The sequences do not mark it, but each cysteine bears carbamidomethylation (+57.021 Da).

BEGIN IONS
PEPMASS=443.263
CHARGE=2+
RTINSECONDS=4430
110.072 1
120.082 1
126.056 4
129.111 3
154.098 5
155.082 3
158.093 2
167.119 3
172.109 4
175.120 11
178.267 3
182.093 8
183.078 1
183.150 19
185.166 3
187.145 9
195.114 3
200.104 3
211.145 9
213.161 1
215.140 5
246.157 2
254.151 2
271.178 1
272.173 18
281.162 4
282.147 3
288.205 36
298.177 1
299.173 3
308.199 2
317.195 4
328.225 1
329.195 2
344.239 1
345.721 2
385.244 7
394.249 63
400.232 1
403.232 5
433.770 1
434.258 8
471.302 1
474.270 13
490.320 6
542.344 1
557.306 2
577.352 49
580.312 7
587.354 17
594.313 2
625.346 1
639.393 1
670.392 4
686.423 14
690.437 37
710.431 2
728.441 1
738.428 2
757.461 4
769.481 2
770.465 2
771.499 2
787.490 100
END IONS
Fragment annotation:
- y1 +R, 175.120
- y2 +L, 288.205
- y3 +D, 403.232
- y4 +A, 474.270
- y5 +L, 587.354
- y6 +V, 686.423
- y7 +A, 757.461
- b2 +QA, 200.104
- b3 +V, 299.173
- y1-NH3, 158.093
- b2-H2O, 182.093
- b2-NH3, 183.078
- b3-H2O, 281.162
- b3-NH3, 282.147
- b4-H2O, 394.249
- b6-H2O, 580.312
- a2, 172.109
- a3, 271.178
- prec-H2O++, 434.258
Possible sequences: {"QAVLADLR": 0.99}
Calculated monoisotopic mass: 884.5080 Da | Explained intensity: 38% | Cleavages seen: 7 of 7 | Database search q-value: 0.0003 | Protein match: GTPase Der (der, Q2K5L2) | Organism: Rhizobium etli | Observed mass: 884.511 Da | Order taken from the database: none
Probable co-eluting peptide: GSNRPLLVTAGLGHAPGR, charge 4, m/z 444.00; its peaks: y3 329.195, y4 400.232, y6 594.313, b6 625.346, b7 738.428

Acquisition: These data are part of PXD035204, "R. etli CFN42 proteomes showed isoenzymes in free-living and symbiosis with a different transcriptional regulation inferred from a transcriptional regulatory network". The sample is from Rhizobium etli CFN 42. Sample conditions: strain: CFN42; material: bacteroids from root nodules; setting: symbiosis with Phaseolus vulgaris; time: 18 days post-inoculation. The proteins had been digested by trypsin. Fragmentation by HCD; spectra measured on LTQ.